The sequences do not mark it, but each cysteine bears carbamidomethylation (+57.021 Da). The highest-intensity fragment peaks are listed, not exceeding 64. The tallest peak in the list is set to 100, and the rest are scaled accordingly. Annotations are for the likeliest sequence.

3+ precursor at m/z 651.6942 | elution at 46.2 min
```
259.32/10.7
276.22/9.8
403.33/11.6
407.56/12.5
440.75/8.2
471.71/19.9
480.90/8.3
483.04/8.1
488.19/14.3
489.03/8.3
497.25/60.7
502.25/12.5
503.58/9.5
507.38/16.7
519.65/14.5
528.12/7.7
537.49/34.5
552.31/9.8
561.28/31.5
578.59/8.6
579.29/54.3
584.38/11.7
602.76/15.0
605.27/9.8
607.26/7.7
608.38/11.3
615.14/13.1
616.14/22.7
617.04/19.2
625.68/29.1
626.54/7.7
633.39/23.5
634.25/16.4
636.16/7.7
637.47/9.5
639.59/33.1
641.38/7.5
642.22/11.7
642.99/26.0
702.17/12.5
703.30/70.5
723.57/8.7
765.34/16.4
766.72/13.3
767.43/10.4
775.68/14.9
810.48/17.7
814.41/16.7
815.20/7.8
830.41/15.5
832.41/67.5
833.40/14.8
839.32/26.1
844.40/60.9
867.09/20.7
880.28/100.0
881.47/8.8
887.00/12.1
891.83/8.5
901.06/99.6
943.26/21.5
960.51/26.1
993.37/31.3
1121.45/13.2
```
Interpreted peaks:
- y3 +HLK[Label:13C(6)], 403.33
- y4 +V, 502.25
- y5 +N, 616.14
- y6 +S, 703.30
- y7 +E, 832.41
- y8 +Q, 960.51
- y8^2, 480.90
- y9^2 +L, 537.49
- y14^2, 839.32
- b2 +LR[Label:13C(6)], 276.22
- b6, 765.34
- b7 +D, 880.28
- b7^2, 440.75
- b8 +L, 993.37
- b8^2, 497.25
- b9 +Q, 1121.45
- b9^2, 561.28
- b10^2 +E, 625.68
- b13^2 +SNV, 775.68
- b14^2 +H, 844.40
- b15^2 +L, 901.06
- y7-H2O, 814.41
- y9-H2O^2, 528.12
- b8-H2O^2, 488.19
- b9-H2O^2, 552.31
- y7 isotope, 833.40
- b7 isotope, 881.47
ID: LR[Label:13C(6)]PQTYDLQESNVHLK[Label:13C(6)]
Chance of being right: 99%
Modified residues: a heavy SILAC label on R2 and a heavy SILAC label on K16 | Chemical formula: C73[13C]12H137N25O27 | Calculated mass: 1952.0518 Da | Precursor error: +4.6 ppm | Cleavages seen: 11 of 15 | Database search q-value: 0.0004 | Organism: Mus musculus | Precursor neutral mass: 1952.061 Da | Stretches of unproven order: L1-R2, P3-Y6

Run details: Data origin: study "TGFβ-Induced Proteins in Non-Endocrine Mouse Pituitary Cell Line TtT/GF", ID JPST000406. The sample comes from Mus musculus. Sample conditions: strain: TtT/GF; material: cultured cells; silac mix: vehicle (light) and SB431542 TGFβ receptor I inhibitor (heavy); fraction: fraction 15. The protease here was trypsin. Acquired on LTQ Orbitrap. Fragment tolerance: 0.5 m/z.